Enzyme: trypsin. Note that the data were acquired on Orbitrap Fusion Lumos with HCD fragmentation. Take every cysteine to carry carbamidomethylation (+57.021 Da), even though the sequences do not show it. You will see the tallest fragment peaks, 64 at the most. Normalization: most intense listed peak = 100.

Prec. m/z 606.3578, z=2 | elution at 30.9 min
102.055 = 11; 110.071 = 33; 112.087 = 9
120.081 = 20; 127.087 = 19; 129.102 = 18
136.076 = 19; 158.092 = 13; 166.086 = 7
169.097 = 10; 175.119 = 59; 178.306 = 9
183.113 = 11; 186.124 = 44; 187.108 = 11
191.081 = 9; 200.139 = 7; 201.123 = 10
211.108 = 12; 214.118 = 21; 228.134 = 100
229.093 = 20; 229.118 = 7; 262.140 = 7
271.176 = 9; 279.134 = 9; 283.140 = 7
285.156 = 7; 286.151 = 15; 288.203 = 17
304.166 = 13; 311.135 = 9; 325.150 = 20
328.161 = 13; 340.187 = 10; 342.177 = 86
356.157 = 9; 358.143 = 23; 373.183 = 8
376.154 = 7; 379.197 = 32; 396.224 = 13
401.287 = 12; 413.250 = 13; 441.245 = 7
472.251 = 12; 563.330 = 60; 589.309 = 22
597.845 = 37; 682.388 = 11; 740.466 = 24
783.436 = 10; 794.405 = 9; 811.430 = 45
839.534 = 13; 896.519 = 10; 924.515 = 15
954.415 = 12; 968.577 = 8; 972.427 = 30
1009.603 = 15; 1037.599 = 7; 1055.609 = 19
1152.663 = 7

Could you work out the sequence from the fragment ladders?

Given a precursor m/z of 606.3578 and a charge of 2+, the neutral mass equals 1210.701 Da.

y ladder, starting at 19.018 for water plus a proton, read from the C-terminus:
y1 175.119: +156.101 = R
y2 288.203: +113.084 = L/I
y3 401.287: +113.084 = L/I
y? 740.466: +339.179 = an unresolved gap
y? 839.534: +99.068 = V
y? 968.577: +129.043 = E
y? 1055.609: +87.032 = S
How far from the last y ion to MH+? 156.10 = R

b-ion ladder, read starting at the N-terminus, from a single proton (1.007):
b? 373.183: +372.176 = perhaps W + W
b? 472.251: +99.068 = V
b? 682.388: +210.137 = a gap that could be L/I + P
b? 811.430: +129.042 = E
b? 924.515: +113.085 = L/I
b? 1037.599: +113.084 = L/I
Interval from the last b ion to the full peptide (MH+ less H2O): 156.10 = R

Partial sequence: RSEV<gap 210.137>ELLR. Mass does not tell L from I, so L stands for either.

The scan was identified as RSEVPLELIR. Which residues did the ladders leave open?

- PL: calculated 210.137, observed 210.137
The peptide's calculated mass is 1210.703 Da.

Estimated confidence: 0.99
Fragment matches: 175.12: y1; 811.43: b7; 597.85: precursor-17(2+); 740.47: y6; 1055.61: y9; 288.20: y2; 924.52: b8; 1009.60: a9; 839.53: y7; 158.09: y1-17; 401.29: y3; 472.25: b4; 682.39: b6; 102.06: imm. E; 896.52: a8; 340.19: internal PLE; 783.44: a7; 356.16: b3-17; 794.41: b7-17; 112.09: imm. R-17; 271.18: y2-17; 968.58: y8; 373.18: b3; 285.16: b5(2+); 1037.60: b9